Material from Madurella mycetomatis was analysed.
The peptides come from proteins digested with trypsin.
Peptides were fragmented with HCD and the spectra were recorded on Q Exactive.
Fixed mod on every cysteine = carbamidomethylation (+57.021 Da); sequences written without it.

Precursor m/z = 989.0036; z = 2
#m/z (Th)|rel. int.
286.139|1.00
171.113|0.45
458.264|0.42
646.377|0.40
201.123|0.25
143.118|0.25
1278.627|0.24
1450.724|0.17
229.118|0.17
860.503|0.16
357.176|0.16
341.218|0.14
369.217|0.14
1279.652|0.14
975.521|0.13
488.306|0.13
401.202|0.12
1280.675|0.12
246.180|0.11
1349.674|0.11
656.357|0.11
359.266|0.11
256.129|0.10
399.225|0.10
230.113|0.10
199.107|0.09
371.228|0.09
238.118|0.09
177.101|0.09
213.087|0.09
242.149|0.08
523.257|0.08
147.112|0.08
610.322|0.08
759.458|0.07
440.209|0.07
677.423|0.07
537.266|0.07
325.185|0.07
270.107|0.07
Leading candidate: AVDLQTASSEDTIGTEIVK
Estimated confidence: 0.99
Next best: -
Modifications: none
Calculated mass: 1975.9950 Da
Matched intensity: 70%
Bonds covered: 14 of 18
From protein: Nuclear cap-binding protein subunit 1 (MMYC01_205355, A0A175W1F6)
Location: 170-188
Protein's organism: Madurella mycetomatis
Peak identities: 147.11 = y1 | 246.18 = y2 | 359.27 = y3 | 488.31 = y4 | 646.38 = y6 | 759.46 = y7 | 860.50 = y8 | 975.52 = y9 | 1278.63 = y12 | 1349.67 = y13 | 1450.72 = y14 | 171.11 = b2 | 286.14 = b3 | 399.23 = b4 | 610.32 = b6-H2O | 143.12 = a2 | 371.23 = a4 | 201.12 = int(DL-CO) | 229.12 = int(DL) | 230.11 = int(QT) | 242.15 = int(LQ) | 357.18 = int(DLQ) | 401.20 = int(IGTE)